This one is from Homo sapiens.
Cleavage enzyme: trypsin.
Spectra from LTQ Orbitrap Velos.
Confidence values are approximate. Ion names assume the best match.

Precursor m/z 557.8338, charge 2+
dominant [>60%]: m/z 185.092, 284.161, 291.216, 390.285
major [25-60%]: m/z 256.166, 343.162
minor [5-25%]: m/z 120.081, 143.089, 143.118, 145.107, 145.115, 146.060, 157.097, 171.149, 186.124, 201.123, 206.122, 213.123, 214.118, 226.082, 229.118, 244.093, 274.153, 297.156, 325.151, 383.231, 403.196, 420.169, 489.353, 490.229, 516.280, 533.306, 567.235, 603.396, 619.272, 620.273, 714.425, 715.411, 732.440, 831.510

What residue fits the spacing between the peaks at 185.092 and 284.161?
The residue matching the gap of 99.069 is valine (V), residue mass 99.068.

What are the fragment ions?
291.216 (y1 +K[iTRAQ4plex]), 390.285 (y2 +V), 489.353 (y3 +V), 603.396 (y4 +N), 732.440 (y5 +E), 831.510 (y6 +V), 185.092 (b2 +[Acetyl]-AA), 284.161 (b3 +V), 383.231 (b4 +V), 714.425 (y5-H2O), 715.411 (y5-NH3), 157.097 (a2), 256.166 (a3), 186.124 (int. NV-CO), 201.123 (int. VE-CO), 214.118 (int. NV), 226.082 (int. EN-H2O), 229.118 (int. VE), 244.093 (int. EN), 325.151 (int. VEN-H2O), 343.162 (int. VEN)

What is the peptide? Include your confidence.
1. [Acetyl]-AAVVENVVK[iTRAQ4plex] 0.99

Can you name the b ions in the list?
b2, b3 and b4.

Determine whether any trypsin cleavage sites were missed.
None were missed.

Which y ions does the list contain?
y1, y2, y3, y4, y5 and y6.

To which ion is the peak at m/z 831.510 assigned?
What appears at m/z 831.510 is y6, namely the last 6 residues (VENVVK), charge 1+.